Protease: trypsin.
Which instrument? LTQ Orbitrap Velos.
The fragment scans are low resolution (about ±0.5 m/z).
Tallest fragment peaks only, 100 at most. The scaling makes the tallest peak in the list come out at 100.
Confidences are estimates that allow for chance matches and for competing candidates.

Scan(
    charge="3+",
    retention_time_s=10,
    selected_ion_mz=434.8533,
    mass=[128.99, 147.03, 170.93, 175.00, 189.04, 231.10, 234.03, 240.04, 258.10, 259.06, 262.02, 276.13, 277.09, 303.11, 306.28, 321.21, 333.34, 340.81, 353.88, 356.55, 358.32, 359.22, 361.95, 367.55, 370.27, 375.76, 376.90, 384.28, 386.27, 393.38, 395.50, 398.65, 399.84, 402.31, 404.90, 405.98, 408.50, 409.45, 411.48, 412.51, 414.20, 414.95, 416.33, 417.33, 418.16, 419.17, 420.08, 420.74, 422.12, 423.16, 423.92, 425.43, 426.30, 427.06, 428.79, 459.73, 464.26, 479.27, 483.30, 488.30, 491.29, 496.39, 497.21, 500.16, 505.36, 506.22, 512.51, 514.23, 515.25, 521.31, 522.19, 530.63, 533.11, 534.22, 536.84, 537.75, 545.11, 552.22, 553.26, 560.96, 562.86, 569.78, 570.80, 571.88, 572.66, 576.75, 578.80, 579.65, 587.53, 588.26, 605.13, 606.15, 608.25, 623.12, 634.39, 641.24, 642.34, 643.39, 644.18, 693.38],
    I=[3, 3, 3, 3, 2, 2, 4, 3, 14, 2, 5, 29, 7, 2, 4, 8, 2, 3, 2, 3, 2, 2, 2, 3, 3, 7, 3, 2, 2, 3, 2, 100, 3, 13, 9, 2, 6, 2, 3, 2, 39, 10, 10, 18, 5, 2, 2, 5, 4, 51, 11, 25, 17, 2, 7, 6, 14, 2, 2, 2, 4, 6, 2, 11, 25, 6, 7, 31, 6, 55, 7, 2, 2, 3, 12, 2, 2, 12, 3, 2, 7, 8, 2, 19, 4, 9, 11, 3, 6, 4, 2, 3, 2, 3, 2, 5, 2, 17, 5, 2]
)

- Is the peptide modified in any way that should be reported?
  Yes. Present: carbamidomethylation on C1 and carbamidomethylation on C5.

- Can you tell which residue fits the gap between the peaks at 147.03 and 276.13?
  Delta = 129.10; match: glutamate (E) (residue mass 129.04).

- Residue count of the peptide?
  A total of 10 residues.

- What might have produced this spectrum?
    C(cam)TNSC(cam)KFEEK, 99%

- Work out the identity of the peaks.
  147.03  y1+
258.10  y2-H2O+
262.02  b2+
276.13  y2+
464.26  y7++
505.36  b8-H2O++
514.23  b8++
521.31  y8++
552.22  y4+
553.26  y4+ M+1
569.78  b9-H2O++
571.88  y9++
578.80  b9++
623.12  b5+

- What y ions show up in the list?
  y1, y2, y4, y7, y8 and y9.

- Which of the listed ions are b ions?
  b2, b5, b8 and b9.

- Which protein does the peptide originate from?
  Prostate and testis expressed 6 (Pate6, Q9CQB8), residues 69 to 78.

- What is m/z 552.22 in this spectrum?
  At m/z 552.22: y4+, corresponding to the last 4 residues (FEEK), charge 1+.